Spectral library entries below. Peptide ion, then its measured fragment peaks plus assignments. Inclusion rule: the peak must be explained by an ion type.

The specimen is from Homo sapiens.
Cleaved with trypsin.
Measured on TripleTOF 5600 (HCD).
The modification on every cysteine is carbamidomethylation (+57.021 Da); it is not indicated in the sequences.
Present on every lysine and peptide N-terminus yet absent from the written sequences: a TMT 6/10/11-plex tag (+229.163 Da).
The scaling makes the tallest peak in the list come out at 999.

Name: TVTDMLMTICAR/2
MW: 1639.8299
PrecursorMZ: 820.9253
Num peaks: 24
133.043 47 C(cam) immonium
158.093 74 y1-NH3
175.119 213 y1
230.171 999 cleaved tag
246.157 57 y2
303.224 112 a1
316.152 43 internal VTD
331.219 193 b1
348.123 61 internal TDM
360.160 39 internal DML
389.161 96 y3-NH3
402.293 35 a2
406.189 39 y3
430.291 74 b2
461.208 43 internal TDML
531.339 31 b3
646.363 450 b4
777.402 275 b5
862.490 32 a6
890.487 199 b6
995.483 193 y8
1021.528 69 b7
1104.567 36 b8-H2O
1211.562 35 y10
Posterior probability: 0.99

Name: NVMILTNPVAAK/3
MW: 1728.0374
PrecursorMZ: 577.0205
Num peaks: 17
230.171 999 cleaved tag
268.166 95 internal PVA
344.214 132 b1
376.277 935 y1
415.288 89 a2
443.283 372 b2
447.314 320 y2
518.352 711 y3
574.324 769 b3
617.420 174 y4
659.412 90 a4
687.408 634 b4
714.473 204 y5
800.490 187 b5
883.527 119 b6-H2O
901.533 74 b6
1015.577 81 b7
Posterior probability: 0.99